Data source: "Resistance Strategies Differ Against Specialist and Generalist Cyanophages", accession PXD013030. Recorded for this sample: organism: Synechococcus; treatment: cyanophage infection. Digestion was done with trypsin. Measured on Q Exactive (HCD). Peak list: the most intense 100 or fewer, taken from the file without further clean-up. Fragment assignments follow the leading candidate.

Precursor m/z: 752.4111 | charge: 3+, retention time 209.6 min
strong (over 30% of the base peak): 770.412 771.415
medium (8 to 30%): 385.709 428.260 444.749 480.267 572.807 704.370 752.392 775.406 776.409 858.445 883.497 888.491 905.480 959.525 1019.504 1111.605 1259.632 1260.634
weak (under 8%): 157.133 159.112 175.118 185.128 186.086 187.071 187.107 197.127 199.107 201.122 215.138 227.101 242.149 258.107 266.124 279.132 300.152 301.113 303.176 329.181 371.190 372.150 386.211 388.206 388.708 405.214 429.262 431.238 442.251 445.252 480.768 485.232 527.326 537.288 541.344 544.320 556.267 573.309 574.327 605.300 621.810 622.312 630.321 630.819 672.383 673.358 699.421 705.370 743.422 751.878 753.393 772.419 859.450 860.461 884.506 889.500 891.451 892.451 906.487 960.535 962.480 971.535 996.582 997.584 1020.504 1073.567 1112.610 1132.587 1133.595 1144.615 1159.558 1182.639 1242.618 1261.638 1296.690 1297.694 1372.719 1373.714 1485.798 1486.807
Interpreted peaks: y1 +R at 175.12 | y2 +Q at 303.18 | y3 +Q at 431.24 | y4 +L at 544.32 | y5 +E at 673.36 | y6 +P at 770.41 | y6++ at 385.71 | y7 +L at 883.50 | y7++ at 442.25 | y8 +L at 996.58 | y9 +D at 1111.61 | y10 +A at 1182.64 | y11 +N at 1296.69 | b2 +HQ at 266.12 | b5 +PEL at 605.30 | b6 +V at 704.37 | b7 +A at 775.41 | b7++ at 388.21 | b8 +L at 888.49 | b8++ at 444.75 | b9 +A at 959.53 | b9++ at 480.27 | b10 +N at 1073.57 | b10++ at 537.29 | b11 +A at 1144.62 | b11++ at 572.81 | b12 +D at 1259.63 | b12++ at 630.32 | b13 +L at 1372.72 | b14 +L at 1485.80 | b12-NH3++ at 621.81 | internal-AL-CO at 157.13 | internal-AL at 185.13 | internal-AN at 186.09 | internal-AD at 187.07 | internal-PE-CO at 199.11 | internal-PE at 227.10 | internal-LQ at 242.15 | internal-ADL at 300.15 | internal-NAD at 301.11 | internal-ELQ at 371.19 | internal-ANAD at 372.15 | y6++ 13C at 386.21 | b7++ 13C at 388.71 | b8++ 13C at 445.25 | b9++ 13C at 480.77 | b11++ 13C at 573.31 | b12-NH3++ 13C at 622.31 | b12++ 13C at 630.82 | b6 13C at 705.37 | y6 13C at 771.42 | y6 13C2 at 772.42 | b7 13C at 776.41 | y7 13C at 884.51 | b8 13C at 889.50 | b9 13C at 960.54 | y8 13C at 997.58 | y9 13C at 1112.61 | b12 13C at 1260.63 | b12 13C2 at 1261.64 | y11 13C at 1297.69 | b13 13C at 1373.71 | b14 13C at 1486.81
Putative peptide: HQPELVALANADLLPELQQR
Match confidence: very strong
Other possibilities: none
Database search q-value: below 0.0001